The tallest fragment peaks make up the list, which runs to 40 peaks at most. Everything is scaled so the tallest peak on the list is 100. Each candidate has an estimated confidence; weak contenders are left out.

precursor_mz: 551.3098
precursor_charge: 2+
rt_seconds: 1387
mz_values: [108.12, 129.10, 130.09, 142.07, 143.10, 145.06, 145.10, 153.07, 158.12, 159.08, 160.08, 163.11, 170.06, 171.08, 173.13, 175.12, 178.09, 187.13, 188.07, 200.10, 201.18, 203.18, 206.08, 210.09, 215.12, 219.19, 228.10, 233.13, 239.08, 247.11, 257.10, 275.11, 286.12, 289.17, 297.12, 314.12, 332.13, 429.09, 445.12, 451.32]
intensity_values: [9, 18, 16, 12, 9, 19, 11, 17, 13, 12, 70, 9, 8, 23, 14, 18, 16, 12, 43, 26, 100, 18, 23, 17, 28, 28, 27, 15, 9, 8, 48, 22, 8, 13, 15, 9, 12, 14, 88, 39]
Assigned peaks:
  451.32 y1
Match: [Acetyl]-ASTVYSK[iTRAQ8plex]
How sure: low
Observed mass: 1100.605 Da

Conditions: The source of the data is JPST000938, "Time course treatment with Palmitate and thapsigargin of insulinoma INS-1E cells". The sample material stems from Rattus rattus. The sample: material: INS-1E insulinoma cells; strain: INS-1E. The sample was digested using trypsin. Acquisition details: instrument LTQ Orbitrap Velos, fragmentation HCD.